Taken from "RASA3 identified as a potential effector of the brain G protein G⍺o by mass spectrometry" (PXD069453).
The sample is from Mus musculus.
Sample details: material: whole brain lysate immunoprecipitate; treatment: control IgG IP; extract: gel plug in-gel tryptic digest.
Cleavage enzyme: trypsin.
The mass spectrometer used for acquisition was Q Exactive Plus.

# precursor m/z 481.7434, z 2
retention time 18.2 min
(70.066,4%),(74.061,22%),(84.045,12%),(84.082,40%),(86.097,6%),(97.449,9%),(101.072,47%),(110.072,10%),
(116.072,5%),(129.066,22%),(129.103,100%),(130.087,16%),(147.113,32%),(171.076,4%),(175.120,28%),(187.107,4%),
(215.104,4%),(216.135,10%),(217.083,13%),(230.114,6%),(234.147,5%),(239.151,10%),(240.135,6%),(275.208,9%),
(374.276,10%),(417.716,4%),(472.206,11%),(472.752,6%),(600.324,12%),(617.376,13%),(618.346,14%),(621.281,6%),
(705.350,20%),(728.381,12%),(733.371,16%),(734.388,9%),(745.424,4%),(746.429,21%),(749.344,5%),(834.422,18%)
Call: GATDEDVKK
Certainty: 0.99
Modified residues: none
Chemical formula: C39H67N11O17
Monoisotopic mass: 961.4716 Da
Error: +0.6 ppm
Share of listed intensity explained: 61%
From protein: DnaJ homolog subfamily B member 4 (Dnajb4, Q9D832)
Residues: 14-22
Residues the ladder does not order: G1-A2, E5-D6
Identified fragments: {"74.061": "Imm-T", "84.045": "Imm-E-H2O", "84.082": "Imm-K-NH3", "101.072": "a2+", "129.066": "b2+", "129.103": "y1-H2O+", "130.087": "y1-NH3+", "147.113": "y1+", "230.114": "b3+", "275.208": "y2+", "374.276": "y3+", "417.716": "y7++", "618.346": "y5+", "733.371": "y6+", "834.422": "y7+"}